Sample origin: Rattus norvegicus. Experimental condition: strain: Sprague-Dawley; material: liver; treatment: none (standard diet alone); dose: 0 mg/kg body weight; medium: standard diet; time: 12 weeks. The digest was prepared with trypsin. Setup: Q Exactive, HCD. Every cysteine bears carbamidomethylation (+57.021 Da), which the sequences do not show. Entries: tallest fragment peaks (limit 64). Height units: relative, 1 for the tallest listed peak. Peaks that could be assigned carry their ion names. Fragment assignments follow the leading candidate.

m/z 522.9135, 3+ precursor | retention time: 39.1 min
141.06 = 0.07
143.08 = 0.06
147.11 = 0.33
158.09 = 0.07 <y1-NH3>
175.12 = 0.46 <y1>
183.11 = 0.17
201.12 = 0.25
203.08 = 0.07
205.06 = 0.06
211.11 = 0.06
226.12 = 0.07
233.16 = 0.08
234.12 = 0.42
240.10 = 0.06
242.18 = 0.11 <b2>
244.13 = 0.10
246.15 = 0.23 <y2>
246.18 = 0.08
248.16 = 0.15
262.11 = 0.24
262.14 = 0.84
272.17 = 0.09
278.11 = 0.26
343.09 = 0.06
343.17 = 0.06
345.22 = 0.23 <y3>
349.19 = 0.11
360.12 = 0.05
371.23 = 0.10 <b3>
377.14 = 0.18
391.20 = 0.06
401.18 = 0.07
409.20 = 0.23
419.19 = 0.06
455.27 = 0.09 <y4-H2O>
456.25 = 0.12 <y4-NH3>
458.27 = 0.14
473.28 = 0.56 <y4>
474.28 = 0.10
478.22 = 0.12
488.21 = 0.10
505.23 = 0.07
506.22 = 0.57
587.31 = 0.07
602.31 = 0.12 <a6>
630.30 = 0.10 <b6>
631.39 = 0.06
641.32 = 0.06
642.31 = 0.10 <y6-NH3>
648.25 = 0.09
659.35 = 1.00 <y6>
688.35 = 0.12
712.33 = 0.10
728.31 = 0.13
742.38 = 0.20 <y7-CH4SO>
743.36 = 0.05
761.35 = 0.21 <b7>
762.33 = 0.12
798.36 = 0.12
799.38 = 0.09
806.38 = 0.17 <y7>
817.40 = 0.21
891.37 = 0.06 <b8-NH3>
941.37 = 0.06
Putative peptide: LKEGDSMM[Oxidation]GEQVAR (confidence 0.99)
Modifications: oxidation on M8 | Error: +0.6 ppm | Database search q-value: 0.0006 | Protein's organism: Rattus norvegicus | Order not fixed by the main ion series: L1-K2, G4-S6, G9-E10